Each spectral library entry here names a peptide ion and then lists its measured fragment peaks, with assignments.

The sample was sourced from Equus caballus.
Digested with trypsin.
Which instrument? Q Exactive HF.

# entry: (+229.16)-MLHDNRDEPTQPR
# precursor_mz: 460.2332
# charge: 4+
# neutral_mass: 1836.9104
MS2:
productMz:110.0715 ab:999 ann:H immonium
productMz:112.0871 ab:50 ann:R-NH3 immonium
productMz:115.0868 ab:39
productMz:116.0708 ab:40
productMz:136.0757 ab:34
productMz:136.5892 ab:19 ann:y2 2+
productMz:140.0818 ab:39
productMz:158.0922 ab:64 ann:y1-NH3
productMz:169.1333 ab:46
productMz:175.1187 ab:256 ann:y1
productMz:176.1593 ab:24
productMz:181.0970 ab:42
productMz:184.1175 ab:20
productMz:200.1392 ab:31
productMz:209.0915 ab:25 ann:internal EP-H2O
productMz:212.1027 ab:20
productMz:212.1390 ab:23
productMz:213.2398 ab:40
productMz:213.2480 ab:22
productMz:213.6275 ab:21
productMz:225.6365 ab:28
productMz:227.1022 ab:23 ann:internal EP
productMz:230.1698 ab:263 ann:tag ion
productMz:248.1803 ab:193
productMz:253.0929 ab:29 ann:internal HD
productMz:254.1612 ab:20 ann:y2-H2O
productMz:255.1447 ab:197 ann:y2-NH3
productMz:272.1712 ab:343 ann:y2
productMz:273.2120 ab:99
productMz:289.2067 ab:107
productMz:290.1578 ab:20
productMz:292.1824 ab:115
productMz:306.1801 ab:59 ann:b3 2+
productMz:309.1545 ab:21 ann:internal PTQ-H2O
productMz:313.1845 ab:46
productMz:319.6349 ab:22
productMz:325.6757 ab:19
productMz:327.1660 ab:26 ann:internal PTQ
productMz:327.1812 ab:22
productMz:332.8462 ab:20 ann:b6 3+
productMz:333.2150 ab:92 ann:a1
productMz:338.6841 ab:47
productMz:347.1932 ab:47
productMz:347.6892 ab:52
productMz:359.2124 ab:32
productMz:361.2100 ab:385 ann:b1
productMz:363.6933 ab:48 ann:b4 2+
productMz:366.1767 ab:22 ann:internal LHD
productMz:367.2285 ab:70
productMz:371.1881 ab:214 ann:b7 3+
productMz:376.2753 ab:54
productMz:382.2194 ab:28 ann:y3-H2O
productMz:383.2035 ab:69 ann:y3-NH3
productMz:386.1776 ab:48 ann:internal DNR
productMz:400.2295 ab:95 ann:y3
productMz:404.8706 ab:97
productMz:414.2021 ab:99 ann:b8 3+
productMz:429.2203 ab:20
productMz:431.2196 ab:19
productMz:446.2985 ab:78 ann:a2
productMz:446.5530 ab:54 ann:b9 3+
productMz:447.3095 ab:25
productMz:455.5478 ab:37 ann:y11 3+
productMz:473.2920 ab:29
productMz:474.2334 ab:21
productMz:474.2941 ab:437 ann:b2
productMz:474.5667 ab:21
productMz:487.2257 ab:45
productMz:501.2037 ab:53 ann:internal DNRD
productMz:501.2772 ab:125 ann:y4
productMz:515.2202 ab:47 ann:internal NRDE
productMz:516.2975 ab:88
productMz:539.2554 ab:30
productMz:539.3384 ab:45
productMz:547.7670 ab:78 ann:b7-NH3 2+
productMz:556.2786 ab:93 ann:b7 2+
productMz:556.7761 ab:195 ann:y9 2+
productMz:580.3184 ab:22 ann:y5-H2O
productMz:586.2823 ab:167
productMz:597.3186 ab:42
productMz:598.3291 ab:194 ann:y5
productMz:602.2515 ab:35
productMz:605.2825 ab:35 ann:y10-H2O 2+
productMz:606.8026 ab:129
productMz:611.3522 ab:25 ann:b3
productMz:614.2884 ab:168 ann:y10 2+
productMz:620.7996 ab:123 ann:b8 2+
productMz:630.2469 ab:47
productMz:668.3804 ab:24
productMz:682.8170 ab:43 ann:y11 2+
productMz:691.3614 ab:28
productMz:697.8389 ab:19
productMz:705.8522 ab:23
productMz:709.3614 ab:25 ann:y6-H2O
productMz:710.8455 ab:27 ann:b10-H2O 2+
productMz:725.4019 ab:53
productMz:726.3812 ab:56 ann:b4
productMz:727.3740 ab:58 ann:y6
productMz:782.4037 ab:28
productMz:842.4016 ab:32 ann:y7
END
Certainty: very strong

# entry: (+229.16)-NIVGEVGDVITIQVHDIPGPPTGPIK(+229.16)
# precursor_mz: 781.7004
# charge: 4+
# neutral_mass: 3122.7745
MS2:
productMz:110.0716 ab:239 ann:H immonium
productMz:120.0810 ab:47
productMz:136.0756 ab:66
productMz:155.0814 ab:278 ann:internal PG
productMz:171.1126 ab:46 ann:internal PT-CO
productMz:183.1491 ab:111
productMz:187.0713 ab:87 ann:internal GE
productMz:187.1077 ab:47
productMz:187.1440 ab:69 ann:internal IT-CO
productMz:197.1283 ab:56 ann:internal IT-H2O
productMz:199.1075 ab:53 ann:internal PT
productMz:200.1393 ab:42
productMz:215.1389 ab:102 ann:internal IT
productMz:230.1700 ab:345 ann:tag ion
productMz:237.1343 ab:49 ann:internal VH
productMz:238.1186 ab:39
productMz:242.1497 ab:59 ann:internal IQ
productMz:248.1804 ab:62
productMz:252.1339 ab:76 ann:internal PGP
productMz:253.0929 ab:281 ann:internal HD
productMz:272.1238 ab:215 ann:internal VGD
productMz:278.1498 ab:84 ann:internal PPT-H2O
productMz:293.7096 ab:206 ann:y3 2+
productMz:296.1604 ab:44 ann:internal PPT
productMz:296.1964 ab:39
productMz:335.1711 ab:38
productMz:343.1972 ab:117 ann:internal TIQ
productMz:344.2131 ab:161 ann:b1
productMz:348.1664 ab:92
productMz:352.1611 ab:176 ann:internal VHD
productMz:353.1816 ab:59 ann:internal GPPT
productMz:366.1771 ab:175 ann:internal HDI
productMz:371.7182 ab:53
productMz:376.2754 ab:920 ann:y1
productMz:421.2517 ab:118
productMz:421.2708 ab:97 ann:y6 2+
productMz:429.3023 ab:103 ann:a2
productMz:432.2237 ab:73
productMz:442.2651 ab:40 ann:internal TIQV
productMz:456.2789 ab:37 ann:internal ITIQ
productMz:457.2968 ab:324 ann:b2
productMz:458.1877 ab:56
productMz:460.7915 ab:136 ann:y7-H2O 2+
productMz:462.2093 ab:63
productMz:463.1927 ab:94
productMz:465.2454 ab:50 ann:internal VHDI
productMz:469.7970 ab:592 ann:y7 2+
productMz:480.2200 ab:132 ann:internal QVHD
productMz:489.2456 ab:49
productMz:489.3593 ab:305 ann:y2
productMz:507.2799 ab:50
productMz:520.2511 ab:75
productMz:533.3282 ab:66
productMz:546.8341 ab:144 ann:y9 2+
productMz:556.3654 ab:484 ann:b3
productMz:556.8105 ab:93
productMz:579.3243 ab:42
productMz:586.4121 ab:715 ann:y3
productMz:593.3037 ab:158
productMz:613.3518 ab:39
productMz:613.3862 ab:200 ann:b4
productMz:643.4334 ab:636 ann:y4
productMz:654.8712 ab:111
productMz:663.8760 ab:121
productMz:694.3512 ab:210
productMz:706.3863 ab:51
productMz:711.4132 ab:64
productMz:714.4336 ab:77 ann:a5
productMz:726.4698 ab:49 ann:y5-H2O
productMz:742.4289 ab:862 ann:b5
productMz:744.4803 ab:312 ann:y5
productMz:754.4658 ab:149
productMz:779.4407 ab:47
productMz:807.4351 ab:236
productMz:823.5235 ab:110 ann:y6-H2O
productMz:841.4847 ab:68
productMz:841.5412 ab:542 ann:y6
productMz:898.5192 ab:82 ann:b7
productMz:902.5119 ab:68 ann:b15 2+
productMz:920.5181 ab:65
productMz:920.5776 ab:45 ann:y7-H2O
productMz:938.5881 ab:165 ann:y7
productMz:951.5179 ab:51 ann:b16-NH3 2+
productMz:960.0249 ab:454 ann:b16 2+
productMz:995.6079 ab:98 ann:y8
productMz:1002.5681 ab:69
productMz:1013.5456 ab:999 ann:b8
productMz:1016.5656 ab:161 ann:b17 2+
productMz:1074.6569 ab:113 ann:y9-H2O
productMz:1092.6609 ab:370 ann:y9
productMz:1093.5970 ab:69 ann:b19 2+
productMz:1094.1052 ab:129 ann:b19 2+ 13C
productMz:1112.6140 ab:369 ann:b9
productMz:1225.6986 ab:194 ann:b10
productMz:1308.7361 ab:102 ann:b11-H2O
productMz:1326.7471 ab:87 ann:b11
productMz:1421.8184 ab:67 ann:b12-H2O
productMz:1439.8271 ab:55 ann:b12
productMz:1567.8893 ab:90 ann:b13
productMz:1666.9573 ab:79 ann:b14
END
Certainty: very strong